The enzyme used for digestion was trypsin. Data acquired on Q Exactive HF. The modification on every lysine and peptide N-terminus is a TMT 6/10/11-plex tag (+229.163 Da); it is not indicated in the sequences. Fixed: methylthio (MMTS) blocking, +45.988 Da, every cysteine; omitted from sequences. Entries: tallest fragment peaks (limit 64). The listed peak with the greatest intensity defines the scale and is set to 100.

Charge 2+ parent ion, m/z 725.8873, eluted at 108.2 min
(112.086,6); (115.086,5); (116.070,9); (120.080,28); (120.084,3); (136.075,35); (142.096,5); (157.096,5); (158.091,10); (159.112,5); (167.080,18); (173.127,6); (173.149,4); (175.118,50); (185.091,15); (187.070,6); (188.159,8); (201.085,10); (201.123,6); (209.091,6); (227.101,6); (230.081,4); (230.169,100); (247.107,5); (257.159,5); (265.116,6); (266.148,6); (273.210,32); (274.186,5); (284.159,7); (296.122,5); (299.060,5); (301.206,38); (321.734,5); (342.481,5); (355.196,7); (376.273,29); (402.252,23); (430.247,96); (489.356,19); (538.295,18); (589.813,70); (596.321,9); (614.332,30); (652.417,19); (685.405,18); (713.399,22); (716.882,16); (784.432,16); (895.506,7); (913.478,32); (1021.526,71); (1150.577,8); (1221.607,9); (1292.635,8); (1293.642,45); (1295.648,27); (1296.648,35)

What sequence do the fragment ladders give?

For the precursor at m/z 725.8873 in charge state 2+, the neutral mass is 1449.760 Da.

y ladder as read from the C-terminus, with water plus a proton (19.018) as the base:
y1 175.118: +156.100 = R
y2 274.186: +99.068 = V
y4 538.295: +264.109 = maybe T + Y; order not shown
y 1021.526: +483.231 = residues left unassigned
y 1150.577: +129.051 = E
Difference between MH+ and the last y ion: 300.19 = A with the terminal +229.16

Here is the b series, read from the N-terminus and starting from a proton (1.007):
b1 301.206: +300.199 = A with the terminal +229.16
b2 430.247: +129.041 = E
b4 614.332: +184.085 = maybe P + S; order not shown
b5 713.399: +99.067 = V
b6 784.432: +71.033 = A
b7 913.478: +129.046 = E

These steps get as far as AE(184.085 Da)VAE(264.109 Da)VR, leaving the gaps open.

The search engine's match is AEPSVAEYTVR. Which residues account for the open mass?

184.085: PS, 184.085 by calculation
264.109: YT, 264.111 by calculation
The whole peptide comes to 1449.767 Da, against 1449.760 measured.

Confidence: 99%
Peak annotations: 112.086 (R-NH3 immonium); 136.075 (Y immonium); 157.096 (internal PS-CO); 158.091 (y1-NH3); 167.080 (internal PS-H2O); 173.127 (internal TV-CO); 175.118 (y1); 185.091 (internal PS); 201.085 (internal AE); 201.123 (internal TV); 209.091 (internal EP-H2O); 227.101 (internal EP); 230.169 (whole tag); 247.107 (internal YT-H2O); 257.159 (y2-NH3); 265.116 (internal YT); 266.148 (internal PSV-H2O); 273.210 (a1); 274.186 (y2); 284.159 (internal PSV); 301.206 (b1); 355.196 (internal PSVA); 402.252 (a2); 430.247 (b2); 538.295 (y4); 596.321 (b4-H2O); 614.332 (b4); 685.405 (a5); 713.399 (b5); 716.882 (p-H2O 2+); 784.432 (b6); 913.478 (b7); 1021.526 (y9); 1150.577 (y10)